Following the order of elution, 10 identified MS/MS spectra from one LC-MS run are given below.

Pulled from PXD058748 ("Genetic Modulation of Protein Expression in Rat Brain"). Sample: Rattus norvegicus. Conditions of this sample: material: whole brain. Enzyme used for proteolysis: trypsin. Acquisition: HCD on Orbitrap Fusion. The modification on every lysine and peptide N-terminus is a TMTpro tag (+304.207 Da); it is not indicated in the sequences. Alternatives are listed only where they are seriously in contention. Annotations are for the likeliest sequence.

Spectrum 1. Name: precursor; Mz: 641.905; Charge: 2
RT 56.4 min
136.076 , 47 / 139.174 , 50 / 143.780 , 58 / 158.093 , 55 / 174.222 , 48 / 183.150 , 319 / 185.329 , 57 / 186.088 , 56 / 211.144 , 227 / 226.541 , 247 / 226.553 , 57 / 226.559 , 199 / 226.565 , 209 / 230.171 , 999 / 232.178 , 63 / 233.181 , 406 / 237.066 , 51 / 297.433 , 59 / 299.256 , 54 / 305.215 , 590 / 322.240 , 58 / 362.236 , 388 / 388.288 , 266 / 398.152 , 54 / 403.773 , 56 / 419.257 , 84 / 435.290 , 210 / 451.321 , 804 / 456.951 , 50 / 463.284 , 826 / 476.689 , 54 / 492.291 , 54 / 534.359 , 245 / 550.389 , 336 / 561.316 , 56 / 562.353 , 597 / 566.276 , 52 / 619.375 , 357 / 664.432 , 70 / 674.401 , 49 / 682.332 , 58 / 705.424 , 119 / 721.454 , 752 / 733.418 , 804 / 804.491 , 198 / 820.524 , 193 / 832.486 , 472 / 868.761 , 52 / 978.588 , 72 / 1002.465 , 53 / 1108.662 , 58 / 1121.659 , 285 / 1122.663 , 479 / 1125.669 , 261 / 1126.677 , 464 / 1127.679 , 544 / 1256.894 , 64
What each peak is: 463.284 = b2 | 451.321 = y1 | 733.418 = b5 | 721.454 = y4 | 562.353 = b3 | 305.215 = intact tag | 832.486 = b6 | 362.236 = b1 | 619.375 = b4 | 550.389 = y2 | 534.359 = a3 | 435.290 = a2 | 804.491 = a6 | 820.524 = y5 | 705.424 = a5 | 664.432 = y3
Call: GTVGNVK, probability 0.98

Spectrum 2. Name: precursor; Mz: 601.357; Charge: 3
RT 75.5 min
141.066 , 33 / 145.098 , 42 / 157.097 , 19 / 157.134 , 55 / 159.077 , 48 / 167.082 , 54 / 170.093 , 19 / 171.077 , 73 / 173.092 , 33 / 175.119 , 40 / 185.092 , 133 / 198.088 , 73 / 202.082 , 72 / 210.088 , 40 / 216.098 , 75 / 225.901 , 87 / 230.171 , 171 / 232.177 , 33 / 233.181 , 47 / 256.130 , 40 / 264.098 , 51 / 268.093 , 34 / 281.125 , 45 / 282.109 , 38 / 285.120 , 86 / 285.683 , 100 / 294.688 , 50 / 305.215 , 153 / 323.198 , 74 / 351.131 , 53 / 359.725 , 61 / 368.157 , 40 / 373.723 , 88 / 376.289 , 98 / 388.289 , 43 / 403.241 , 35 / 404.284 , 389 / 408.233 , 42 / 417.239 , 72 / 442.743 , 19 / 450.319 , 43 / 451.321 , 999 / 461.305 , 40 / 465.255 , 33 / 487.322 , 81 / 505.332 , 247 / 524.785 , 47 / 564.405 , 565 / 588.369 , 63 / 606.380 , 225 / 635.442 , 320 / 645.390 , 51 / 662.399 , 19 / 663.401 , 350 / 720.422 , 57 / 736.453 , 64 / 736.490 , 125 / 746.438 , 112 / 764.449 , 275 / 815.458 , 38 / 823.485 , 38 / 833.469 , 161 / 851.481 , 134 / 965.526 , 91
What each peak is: 451.321 = y1 | 564.405 = y2 | 404.284 = b1 | 663.401 = b4 | 635.442 = y3 | 764.449 = b5 | 505.332 = b2 | 606.380 = b3 | 833.469 = b6-H2O | 305.215 = intact tag | 851.481 = b6 | 736.490 = y4 | 746.438 = b5-H2O | 376.289 = a1 | 965.526 = b7 | 487.322 = b2-H2O | 216.098 = NT internal | 198.088 = NT-H2O internal | 202.082 = SN internal | 736.453 = a5 | 588.369 = b3-H2O | 645.390 = b4-H2O | 159.077 = TG internal | 145.098 = TA-CO internal | 823.485 = a6 | 173.092 = TA internal | 141.066 = TG-H2O internal
Call: VTTGTSNTTAIK, probability 0.99

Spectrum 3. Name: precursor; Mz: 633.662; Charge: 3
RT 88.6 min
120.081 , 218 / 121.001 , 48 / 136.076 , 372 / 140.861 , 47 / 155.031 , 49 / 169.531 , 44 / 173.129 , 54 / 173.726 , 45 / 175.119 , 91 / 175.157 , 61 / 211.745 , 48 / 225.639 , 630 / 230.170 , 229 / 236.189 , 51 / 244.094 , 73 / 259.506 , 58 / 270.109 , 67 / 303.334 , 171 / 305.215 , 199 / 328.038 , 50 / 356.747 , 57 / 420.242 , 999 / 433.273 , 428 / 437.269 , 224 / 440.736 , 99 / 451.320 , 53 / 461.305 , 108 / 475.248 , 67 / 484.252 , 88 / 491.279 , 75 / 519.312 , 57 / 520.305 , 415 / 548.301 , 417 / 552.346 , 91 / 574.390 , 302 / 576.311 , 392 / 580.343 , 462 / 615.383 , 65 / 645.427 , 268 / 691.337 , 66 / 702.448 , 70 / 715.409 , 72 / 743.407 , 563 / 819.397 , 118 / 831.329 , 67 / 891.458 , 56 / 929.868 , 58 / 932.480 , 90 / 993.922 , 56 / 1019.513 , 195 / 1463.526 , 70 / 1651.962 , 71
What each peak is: 743.407 = b3 | 580.343 = b2 | 433.273 = b1 | 576.311 = y6 | 136.076 = imm. Y | 120.081 = imm. F | 305.215 = intact tag | 1019.513 = y10 | 819.397 = y8 | 440.736 = b4^2 | 175.119 = y1 | 552.346 = a2 | 932.480 = y9 | 484.252 = b5^2 | 715.409 = a3 | 475.248 = b5-H2O^2 | 691.337 = y7
Call: QFYHSIQDLSGGSR, probability 0.99

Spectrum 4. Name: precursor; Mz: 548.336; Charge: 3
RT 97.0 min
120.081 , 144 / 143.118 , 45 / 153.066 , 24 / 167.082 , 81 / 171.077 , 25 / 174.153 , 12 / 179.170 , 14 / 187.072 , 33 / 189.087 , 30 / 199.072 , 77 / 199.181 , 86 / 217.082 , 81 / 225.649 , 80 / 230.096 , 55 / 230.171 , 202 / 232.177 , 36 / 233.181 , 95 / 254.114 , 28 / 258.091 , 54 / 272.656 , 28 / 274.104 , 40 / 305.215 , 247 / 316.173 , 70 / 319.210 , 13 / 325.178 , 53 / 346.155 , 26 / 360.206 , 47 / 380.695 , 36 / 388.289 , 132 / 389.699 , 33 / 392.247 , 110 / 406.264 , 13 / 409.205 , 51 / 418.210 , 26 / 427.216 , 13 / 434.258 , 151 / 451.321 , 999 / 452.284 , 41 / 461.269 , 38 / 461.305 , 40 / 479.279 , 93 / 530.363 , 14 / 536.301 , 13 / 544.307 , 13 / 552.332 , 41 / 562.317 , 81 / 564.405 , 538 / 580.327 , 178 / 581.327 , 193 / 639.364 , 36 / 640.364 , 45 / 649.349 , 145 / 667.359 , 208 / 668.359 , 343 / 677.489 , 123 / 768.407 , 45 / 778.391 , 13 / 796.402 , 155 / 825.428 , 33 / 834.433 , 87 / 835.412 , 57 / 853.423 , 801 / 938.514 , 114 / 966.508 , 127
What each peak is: 451.321 = y1 | 853.423 = b6 | 564.405 = y2 | 305.215 = intact tag | 667.359 = b4 | 580.327 = b3 | 796.402 = b5 | 649.349 = b4-H2O | 966.508 = b7 | 677.489 = y3 | 938.514 = a7 | 392.247 = b1 | 479.279 = b2 | 562.317 = b3-H2O | 217.082 = SE internal | 199.072 = SE-H2O internal | 835.412 = b6-H2O | 768.407 = a5 | 552.332 = a3 | 274.104 = SEG internal | 461.269 = b2-H2O | 639.364 = a4 | 187.072 = EG internal | 825.428 = a6 | 189.087 = ST internal | 171.077 = ST-H2O internal | 778.391 = b5-H2O
Call: SSTSEGLLLK, probability 0.99

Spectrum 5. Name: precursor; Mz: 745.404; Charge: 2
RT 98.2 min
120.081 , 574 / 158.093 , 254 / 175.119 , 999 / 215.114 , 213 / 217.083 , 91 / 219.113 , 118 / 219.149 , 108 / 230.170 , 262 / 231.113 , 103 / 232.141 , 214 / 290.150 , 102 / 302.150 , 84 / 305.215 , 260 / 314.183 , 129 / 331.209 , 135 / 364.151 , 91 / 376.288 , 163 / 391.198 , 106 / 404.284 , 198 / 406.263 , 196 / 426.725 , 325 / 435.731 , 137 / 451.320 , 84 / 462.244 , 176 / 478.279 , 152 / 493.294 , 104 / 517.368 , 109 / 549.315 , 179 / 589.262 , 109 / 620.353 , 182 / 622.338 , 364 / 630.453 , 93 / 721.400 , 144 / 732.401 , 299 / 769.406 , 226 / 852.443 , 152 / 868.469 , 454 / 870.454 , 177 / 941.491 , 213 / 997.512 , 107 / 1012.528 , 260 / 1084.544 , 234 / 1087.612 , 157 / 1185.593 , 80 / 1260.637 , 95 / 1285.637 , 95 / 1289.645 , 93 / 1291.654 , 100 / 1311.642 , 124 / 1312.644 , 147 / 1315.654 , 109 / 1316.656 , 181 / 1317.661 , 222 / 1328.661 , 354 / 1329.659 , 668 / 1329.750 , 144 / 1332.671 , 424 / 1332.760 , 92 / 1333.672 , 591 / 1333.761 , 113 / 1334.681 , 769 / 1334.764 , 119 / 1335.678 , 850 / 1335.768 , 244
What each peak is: 175.119 = y1 | 120.081 = imm. F | 868.469 = y8 | 622.338 = b3 | 305.215 = intact tag | 1012.528 = b7 | 158.093 = y1-NH3 | 1084.544 = y10 | 769.406 = b4 | 232.141 = y2 | 215.114 = y2-NH3 | 941.491 = b6 | 406.263 = b1 | 620.353 = y6 | 549.315 = y5 | 870.454 = b5 | 478.279 = y4 | 852.443 = b5-H2O | 721.400 = y7 | 331.209 = y3 | 314.183 = y3-NH3 | 997.512 = y9 | 391.198 = FTAA internal | 493.294 = b2 | 290.150 = AAF internal | 364.151 = SEF internal
Call: TSEFTAAFVGR, probability 0.99

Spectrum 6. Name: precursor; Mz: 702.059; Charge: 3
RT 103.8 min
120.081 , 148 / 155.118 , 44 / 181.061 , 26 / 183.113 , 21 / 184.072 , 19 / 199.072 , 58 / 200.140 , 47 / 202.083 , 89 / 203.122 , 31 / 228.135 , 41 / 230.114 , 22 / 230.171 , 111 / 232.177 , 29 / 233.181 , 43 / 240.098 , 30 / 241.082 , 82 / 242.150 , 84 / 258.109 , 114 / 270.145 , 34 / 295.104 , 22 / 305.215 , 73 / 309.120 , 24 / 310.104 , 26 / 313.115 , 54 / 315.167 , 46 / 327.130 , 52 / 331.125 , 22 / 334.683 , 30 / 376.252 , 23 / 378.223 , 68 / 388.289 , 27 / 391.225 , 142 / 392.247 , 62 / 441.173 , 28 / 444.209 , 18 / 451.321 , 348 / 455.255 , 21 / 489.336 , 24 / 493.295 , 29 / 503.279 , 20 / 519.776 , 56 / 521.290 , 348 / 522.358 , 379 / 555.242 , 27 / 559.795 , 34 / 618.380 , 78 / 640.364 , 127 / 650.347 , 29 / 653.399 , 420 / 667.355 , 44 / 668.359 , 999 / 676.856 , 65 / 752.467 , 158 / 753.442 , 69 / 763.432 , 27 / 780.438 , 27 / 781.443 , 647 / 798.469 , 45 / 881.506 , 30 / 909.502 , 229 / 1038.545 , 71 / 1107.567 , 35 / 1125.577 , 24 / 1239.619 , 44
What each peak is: 668.359 = b3 | 781.443 = b4 | 653.399 = y3 | 522.358 = y2 | 451.321 = y1 | 521.290 = b2 | 909.502 = b5 | 752.467 = y4 | 120.081 = imm. F | 640.364 = a3 | 258.109 = QE internal | 202.083 = SN internal | 242.150 = LQ internal | 305.215 = intact tag | 1038.545 = b6 | 392.247 = b1 | 313.115 = ESN-H2O internal | 200.140 = NL-CO internal | 315.167 = SNL internal | 1239.619 = b8 | 228.135 = NL internal | 1107.567 = b7-H2O | 881.506 = a5 | 240.098 = QE-H2O internal | 493.295 = a2 | 650.347 = b3-H2O | 763.432 = b4-H2O | 1125.577 = b7 | 331.125 = ESN internal | 230.114 = QE-CO internal | 503.279 = b2-H2O | 184.072 = SN-H2O internal | 444.209 = ESNL internal
Call: SEFLQESNLVMAK, probability 0.99

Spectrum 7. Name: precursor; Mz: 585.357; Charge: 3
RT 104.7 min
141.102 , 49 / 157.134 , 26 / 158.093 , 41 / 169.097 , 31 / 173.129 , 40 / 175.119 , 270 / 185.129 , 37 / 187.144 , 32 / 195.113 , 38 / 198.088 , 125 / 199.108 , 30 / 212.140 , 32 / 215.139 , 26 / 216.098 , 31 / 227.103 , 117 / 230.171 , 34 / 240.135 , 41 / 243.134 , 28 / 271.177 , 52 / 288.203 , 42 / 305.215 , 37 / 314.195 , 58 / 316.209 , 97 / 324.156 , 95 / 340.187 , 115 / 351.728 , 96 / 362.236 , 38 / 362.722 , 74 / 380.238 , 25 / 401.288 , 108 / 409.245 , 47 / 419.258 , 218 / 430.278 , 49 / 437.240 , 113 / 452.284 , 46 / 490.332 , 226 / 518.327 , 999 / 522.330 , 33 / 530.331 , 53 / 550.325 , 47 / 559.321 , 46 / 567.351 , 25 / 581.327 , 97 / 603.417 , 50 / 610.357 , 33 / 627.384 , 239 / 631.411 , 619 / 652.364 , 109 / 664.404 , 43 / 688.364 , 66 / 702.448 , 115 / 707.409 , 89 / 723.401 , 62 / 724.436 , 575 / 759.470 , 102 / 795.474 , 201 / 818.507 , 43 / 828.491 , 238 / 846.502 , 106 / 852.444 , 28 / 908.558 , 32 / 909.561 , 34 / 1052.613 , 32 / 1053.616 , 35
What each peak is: 518.327 = b3 | 631.411 = b4 | 724.436 = y6 | 175.119 = y1 | 627.384 = y5 | 828.491 = b7-H2O | 490.332 = a3 | 419.258 = b2 | 795.474 = y7 | 198.088 = AGS-H2O internal | 227.103 = PE internal | 340.187 = PEL internal | 702.448 = b5 | 437.240 = PPEL internal | 401.288 = y3 | 846.502 = b7 | 759.470 = b6 | 324.156 = PPE internal | 707.409 = y6-NH3 | 362.722 = y6^2 | 314.195 = y5^2 | 530.331 = y4 | 271.177 = y2-NH3 | 603.417 = a4 | 141.102 = AP-CO internal | 550.325 = PPELI internal | 818.507 = a7 | 288.203 = y2 | 158.093 = y1-NH3 | 195.113 = PP internal | 362.236 = b1 | 305.215 = intact tag | 185.129 = IA internal | 1053.616 = y10 isotope | 909.561 = y8 isotope | 610.357 = y5-NH3 | 908.558 = y8 | 1052.613 = y10 | 169.097 = AP internal | 216.098 = AGS internal | 199.108 = PE-CO internal | 243.134 = EL internal | 157.134 = IA-CO internal | 215.139 = EL-CO internal
Call: GGVIAGSLAPPELIR, probability 0.99

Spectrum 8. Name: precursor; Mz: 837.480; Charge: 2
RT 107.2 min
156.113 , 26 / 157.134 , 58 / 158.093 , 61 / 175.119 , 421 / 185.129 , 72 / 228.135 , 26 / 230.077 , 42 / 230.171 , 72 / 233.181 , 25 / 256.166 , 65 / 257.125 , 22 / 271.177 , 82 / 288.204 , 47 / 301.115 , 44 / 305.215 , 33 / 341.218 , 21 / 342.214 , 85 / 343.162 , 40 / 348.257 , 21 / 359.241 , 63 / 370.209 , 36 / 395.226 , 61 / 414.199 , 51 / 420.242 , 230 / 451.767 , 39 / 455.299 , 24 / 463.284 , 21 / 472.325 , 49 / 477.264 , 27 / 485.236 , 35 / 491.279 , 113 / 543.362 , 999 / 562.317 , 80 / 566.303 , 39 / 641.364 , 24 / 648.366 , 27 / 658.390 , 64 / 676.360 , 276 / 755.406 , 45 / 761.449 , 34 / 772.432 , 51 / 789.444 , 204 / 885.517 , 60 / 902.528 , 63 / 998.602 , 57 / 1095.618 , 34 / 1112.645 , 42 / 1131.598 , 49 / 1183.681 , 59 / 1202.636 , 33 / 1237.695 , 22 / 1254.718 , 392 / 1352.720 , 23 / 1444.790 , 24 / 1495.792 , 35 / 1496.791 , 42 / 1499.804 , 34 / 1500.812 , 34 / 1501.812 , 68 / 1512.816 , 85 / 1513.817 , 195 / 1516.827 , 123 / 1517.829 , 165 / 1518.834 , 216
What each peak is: 543.362 = y5 | 175.119 = y1 | 1254.718 = y12 | 676.360 = b4 | 420.242 = b1 | 789.444 = b5 | 491.279 = b2 | 342.214 = y3-NH3 | 271.177 = y2-NH3 | 562.317 = b3 | 185.129 = AL internal | 256.166 = ALA internal | 658.390 = y6 | 902.528 = b6 | 359.241 = y3 | 158.093 = y1-NH3 | 885.517 = y8 | 1183.681 = y11 | 157.134 = AL-CO internal | 998.602 = y9 | 414.199 = LNDA internal | 772.432 = y7 | 472.325 = y4 | 1131.598 = b8 | 288.204 = y2 | 755.406 = y7-NH3 | 301.115 = NDA internal | 1112.645 = y10 | 230.077 = ND internal | 343.162 = LND internal | 370.209 = AANL internal | 1095.618 = y10-NH3 | 761.449 = a5 | 1202.636 = b9 | 305.215 = intact tag | 648.366 = a4 | 228.135 = NL internal | 455.299 = y4-NH3 | 641.364 = y6-NH3 | 257.125 = AAN internal | 1237.695 = y12-NH3 | 463.284 = a2 | 341.218 = NLL internal
Call: DAANLLNDALAIR, probability 0.99

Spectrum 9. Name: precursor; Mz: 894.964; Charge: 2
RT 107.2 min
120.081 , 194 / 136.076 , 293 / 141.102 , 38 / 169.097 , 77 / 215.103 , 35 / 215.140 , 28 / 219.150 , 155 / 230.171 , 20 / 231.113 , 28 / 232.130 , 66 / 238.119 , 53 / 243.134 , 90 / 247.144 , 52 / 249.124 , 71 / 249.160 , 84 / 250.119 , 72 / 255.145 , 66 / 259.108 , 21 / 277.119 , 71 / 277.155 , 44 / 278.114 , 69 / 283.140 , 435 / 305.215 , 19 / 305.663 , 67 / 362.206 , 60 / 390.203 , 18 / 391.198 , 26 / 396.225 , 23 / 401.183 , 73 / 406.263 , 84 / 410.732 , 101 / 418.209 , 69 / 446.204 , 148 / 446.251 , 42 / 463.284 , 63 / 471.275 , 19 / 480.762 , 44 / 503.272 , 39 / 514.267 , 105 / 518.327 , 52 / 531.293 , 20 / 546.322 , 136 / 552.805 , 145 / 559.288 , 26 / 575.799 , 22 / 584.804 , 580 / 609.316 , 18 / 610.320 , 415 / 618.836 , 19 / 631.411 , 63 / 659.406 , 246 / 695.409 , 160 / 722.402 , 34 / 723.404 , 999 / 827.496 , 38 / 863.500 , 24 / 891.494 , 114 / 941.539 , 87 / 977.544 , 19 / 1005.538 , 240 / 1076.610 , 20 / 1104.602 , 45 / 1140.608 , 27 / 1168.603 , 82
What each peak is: 723.404 = b4 | 283.140 = PAN internal | 610.320 = b3 | 136.076 = imm. Y | 659.406 = b4-CH4SO | 1005.538 = b7 | 120.081 = imm. F | 695.409 = a4 | 446.204 = PANY internal | 546.322 = b3-CH4SO | 891.494 = b6 | 941.539 = b7-CH4SO | 406.263 = b1 | 1168.603 = b8 | 232.130 = y2 | 463.284 = b2 | 1104.602 = b8-CH4SO | 827.496 = b6-CH4SO | 215.103 = y2-NH3 | 1140.608 = a8 | 391.198 = NYI internal | 559.288 = PANYI internal | 863.500 = a6 | 396.225 = LPAN internal | 305.215 = intact tag | 977.544 = a7 | 390.203 = IEF internal
Call: TGM[Oxidation]LPANYIEFVN, probability 0.99

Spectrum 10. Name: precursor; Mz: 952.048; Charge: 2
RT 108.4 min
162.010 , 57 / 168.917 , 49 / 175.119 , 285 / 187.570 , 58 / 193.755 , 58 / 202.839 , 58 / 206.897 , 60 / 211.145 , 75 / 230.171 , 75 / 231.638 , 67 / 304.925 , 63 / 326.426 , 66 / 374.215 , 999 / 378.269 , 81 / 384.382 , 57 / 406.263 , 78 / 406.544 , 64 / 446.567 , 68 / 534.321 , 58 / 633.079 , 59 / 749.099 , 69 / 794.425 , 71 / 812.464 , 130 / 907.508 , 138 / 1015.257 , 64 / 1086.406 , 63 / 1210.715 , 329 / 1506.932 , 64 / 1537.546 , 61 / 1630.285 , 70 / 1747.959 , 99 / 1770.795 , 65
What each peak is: 374.215 = y4 | 1210.715 = y12 | 175.119 = y1 | 907.508 = b6 | 812.464 = y8 | 378.269 = a1 | 406.263 = b1 | 211.145 = PL internal | 794.425 = b5
Call: TATDTLIAPLLDAGAR, probability 0.90